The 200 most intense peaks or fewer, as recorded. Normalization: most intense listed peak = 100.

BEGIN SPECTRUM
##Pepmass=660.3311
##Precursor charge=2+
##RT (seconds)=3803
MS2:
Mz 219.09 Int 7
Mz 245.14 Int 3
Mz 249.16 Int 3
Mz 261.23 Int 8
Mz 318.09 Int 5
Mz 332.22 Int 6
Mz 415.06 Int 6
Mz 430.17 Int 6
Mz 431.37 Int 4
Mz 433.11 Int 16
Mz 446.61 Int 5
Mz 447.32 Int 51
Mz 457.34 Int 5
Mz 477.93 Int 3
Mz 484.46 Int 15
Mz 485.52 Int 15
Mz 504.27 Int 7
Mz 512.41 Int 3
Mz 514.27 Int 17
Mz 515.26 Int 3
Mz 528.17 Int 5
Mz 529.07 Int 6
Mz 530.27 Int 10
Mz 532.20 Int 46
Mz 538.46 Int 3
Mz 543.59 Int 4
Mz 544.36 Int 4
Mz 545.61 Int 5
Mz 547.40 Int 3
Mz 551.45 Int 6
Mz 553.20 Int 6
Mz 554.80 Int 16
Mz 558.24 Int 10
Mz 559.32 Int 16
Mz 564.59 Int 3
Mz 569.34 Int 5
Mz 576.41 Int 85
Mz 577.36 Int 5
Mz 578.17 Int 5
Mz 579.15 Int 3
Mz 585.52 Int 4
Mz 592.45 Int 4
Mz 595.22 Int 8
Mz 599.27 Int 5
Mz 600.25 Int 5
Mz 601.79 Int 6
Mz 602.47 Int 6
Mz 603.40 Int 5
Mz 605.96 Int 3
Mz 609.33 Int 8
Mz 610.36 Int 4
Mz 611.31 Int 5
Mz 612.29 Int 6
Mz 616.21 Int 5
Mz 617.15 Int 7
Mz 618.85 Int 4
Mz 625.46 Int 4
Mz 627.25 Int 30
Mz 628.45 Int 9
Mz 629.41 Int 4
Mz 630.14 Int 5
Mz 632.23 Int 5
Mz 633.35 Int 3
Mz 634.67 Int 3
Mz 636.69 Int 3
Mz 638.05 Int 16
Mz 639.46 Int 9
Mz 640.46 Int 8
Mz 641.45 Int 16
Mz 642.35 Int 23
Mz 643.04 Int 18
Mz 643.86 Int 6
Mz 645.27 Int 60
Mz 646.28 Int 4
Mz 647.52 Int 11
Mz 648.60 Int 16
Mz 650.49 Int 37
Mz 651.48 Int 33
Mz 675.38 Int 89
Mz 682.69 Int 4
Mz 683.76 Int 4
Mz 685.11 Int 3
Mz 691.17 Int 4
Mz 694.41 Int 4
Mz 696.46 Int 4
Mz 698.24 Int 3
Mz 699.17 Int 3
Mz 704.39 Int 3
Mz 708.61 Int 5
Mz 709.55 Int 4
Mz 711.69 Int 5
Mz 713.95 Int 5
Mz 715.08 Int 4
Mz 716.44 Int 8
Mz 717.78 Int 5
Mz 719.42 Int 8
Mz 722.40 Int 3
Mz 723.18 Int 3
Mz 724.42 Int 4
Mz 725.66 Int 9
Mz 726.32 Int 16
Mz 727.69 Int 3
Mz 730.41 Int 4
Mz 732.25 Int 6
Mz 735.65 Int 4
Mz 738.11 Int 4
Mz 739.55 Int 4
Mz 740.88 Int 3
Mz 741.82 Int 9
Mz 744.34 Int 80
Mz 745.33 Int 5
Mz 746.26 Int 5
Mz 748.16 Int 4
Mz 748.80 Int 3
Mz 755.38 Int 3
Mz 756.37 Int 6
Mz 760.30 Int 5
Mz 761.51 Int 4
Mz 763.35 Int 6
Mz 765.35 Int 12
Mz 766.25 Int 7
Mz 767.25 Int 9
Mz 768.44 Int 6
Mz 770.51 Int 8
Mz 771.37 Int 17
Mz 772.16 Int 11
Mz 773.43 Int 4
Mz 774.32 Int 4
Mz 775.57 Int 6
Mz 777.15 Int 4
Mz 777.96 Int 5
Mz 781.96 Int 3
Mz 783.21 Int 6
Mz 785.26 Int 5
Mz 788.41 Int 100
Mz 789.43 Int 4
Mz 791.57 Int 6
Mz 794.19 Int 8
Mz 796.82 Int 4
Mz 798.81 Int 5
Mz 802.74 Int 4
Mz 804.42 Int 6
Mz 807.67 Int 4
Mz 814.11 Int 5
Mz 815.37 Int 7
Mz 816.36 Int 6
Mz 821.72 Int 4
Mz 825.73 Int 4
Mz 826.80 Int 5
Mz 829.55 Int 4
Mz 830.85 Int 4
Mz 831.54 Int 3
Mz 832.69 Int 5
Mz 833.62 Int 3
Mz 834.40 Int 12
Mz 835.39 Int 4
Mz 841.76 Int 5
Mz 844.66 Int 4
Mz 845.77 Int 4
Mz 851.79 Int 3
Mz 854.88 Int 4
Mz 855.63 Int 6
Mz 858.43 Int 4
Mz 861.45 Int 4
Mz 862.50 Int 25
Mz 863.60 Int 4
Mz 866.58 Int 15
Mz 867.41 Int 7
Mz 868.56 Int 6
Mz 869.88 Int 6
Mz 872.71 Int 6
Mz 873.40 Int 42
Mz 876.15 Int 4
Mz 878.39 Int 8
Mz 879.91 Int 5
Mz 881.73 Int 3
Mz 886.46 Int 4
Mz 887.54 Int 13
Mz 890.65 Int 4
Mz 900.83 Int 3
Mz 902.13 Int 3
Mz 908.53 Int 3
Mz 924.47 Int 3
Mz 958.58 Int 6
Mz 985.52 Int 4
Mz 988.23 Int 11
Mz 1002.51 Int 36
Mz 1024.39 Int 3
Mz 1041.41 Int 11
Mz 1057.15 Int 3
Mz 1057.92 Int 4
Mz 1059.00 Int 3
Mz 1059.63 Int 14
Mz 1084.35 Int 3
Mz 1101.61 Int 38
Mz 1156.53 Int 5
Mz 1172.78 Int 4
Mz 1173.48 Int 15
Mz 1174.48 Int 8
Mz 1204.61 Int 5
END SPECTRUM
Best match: SMVDVLVEDANK
Assignment confidence: confident, 99%
Modifications: none
Bond coverage: 10 of 11
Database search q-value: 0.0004
Stretches of unproven order: S1-M2
Explained peaks:
261.23  y2+
332.22  y3+
447.32  y4+
576.41  y5+
675.38  y6+
788.41  y7+
887.54  y8+
1002.51  y9+
1101.61  y10+
219.09  b2+
433.11  b4+
532.20  b5+
645.27  b6+
744.34  b7+
873.40  b8+
1059.63  b10+
1173.48  b11+
558.24  y5-H2O+
559.32  y5-NH3+
771.37  y7-NH3+
514.27  b5-H2O+
627.25  b6-H2O+
726.32  b7-H2O+
1041.41  b10-H2O+
1156.53  b11-NH3+
504.27  a5+
515.26  b5-H2O+ isotope
577.36  y5+ isotope
646.28  b6+ isotope
745.33  b7+ isotope
789.43  y7+ isotope
1174.48  b11+ isotope

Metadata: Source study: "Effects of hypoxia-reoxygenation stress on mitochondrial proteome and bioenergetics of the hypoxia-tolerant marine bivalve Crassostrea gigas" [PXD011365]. Species sampled: Magallana gigas. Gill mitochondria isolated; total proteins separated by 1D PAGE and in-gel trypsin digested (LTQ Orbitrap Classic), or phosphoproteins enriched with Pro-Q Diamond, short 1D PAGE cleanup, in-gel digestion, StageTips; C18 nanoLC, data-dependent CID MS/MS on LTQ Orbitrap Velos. Peptides were produced with trypsin as the protease. The method of fragmentation was CID. Fragments were measured at unit resolution, so match them within 0.5 m/z.